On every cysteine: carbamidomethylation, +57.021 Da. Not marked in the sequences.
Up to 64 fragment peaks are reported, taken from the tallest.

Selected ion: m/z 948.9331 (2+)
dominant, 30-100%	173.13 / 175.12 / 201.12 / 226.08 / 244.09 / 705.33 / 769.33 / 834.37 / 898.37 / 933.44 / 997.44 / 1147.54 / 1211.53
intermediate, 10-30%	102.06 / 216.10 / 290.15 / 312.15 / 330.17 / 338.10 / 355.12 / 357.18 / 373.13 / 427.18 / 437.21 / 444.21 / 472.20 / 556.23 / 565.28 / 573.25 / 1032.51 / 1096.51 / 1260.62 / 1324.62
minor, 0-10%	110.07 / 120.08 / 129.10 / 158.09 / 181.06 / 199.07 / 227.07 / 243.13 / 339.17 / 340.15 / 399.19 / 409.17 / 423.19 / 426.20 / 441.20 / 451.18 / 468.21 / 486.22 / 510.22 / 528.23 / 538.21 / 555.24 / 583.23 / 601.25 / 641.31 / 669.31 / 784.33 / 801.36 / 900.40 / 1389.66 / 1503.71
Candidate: SLENELDVVEGM[Oxidation]QFDR
P(correct): 0.99
Modified residues: oxidation on M12
Formula: C79H125N21O31S
Error: -2.9 ppm
Share of listed intensity explained: 88%
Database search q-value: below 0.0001
Source protein: Chaperonin GroEL (groEL, Q7WNS4)
Position in protein: 182-197
Annotated peaks: 175.12: y1 +R, 290.15: y2 +D, 437.21: y3 +F, 565.28: y4 +Q, 769.33: y6 +GM[Oxidation], 898.37: y7 +E, 997.44: y8 +V, 1096.51: y9 +V, 1211.53: y10 +D, 1324.62: y11 +L, 201.12: b2 +SL, 330.17: b3 +E, 444.21: b4 +N, 573.25: b5 +E, 801.36: b7 +LD, 158.09: y1-NH3, 705.33: y6-CH4SO, 834.37: y7-CH4SO, 933.44: y8-CH4SO, 1032.51: y9-CH4SO, 1147.54: y10-CH4SO, 1260.62: y11-CH4SO, 1389.66: y12-CH4SO, 1503.71: y13-CH4SO, 312.15: b3-H2O, 426.20: b4-H2O, 427.18: b4-NH3, 555.24: b5-H2O, 556.23: b5-NH3, 669.31: b6-NH3, 784.33: b7-NH3, 173.13: a2, 216.10: int. EN-CO, 226.08: int. EN-H2O, 243.13: int. LE, 244.09: int. EN, 339.17: int. LEN-H2O, 355.12: int. ENE-H2O, 357.18: int. LEN, 373.13: int. ENE, 472.20: int. NELD, 486.22: int. LENE, 102.06: Imm-E, 120.08: Imm-F

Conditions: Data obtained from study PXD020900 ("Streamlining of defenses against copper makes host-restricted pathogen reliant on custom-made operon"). The sample was taken from Bordetella bronchiseptica. Peptides were generated by digestion with trypsin. The data come from Q Exactive.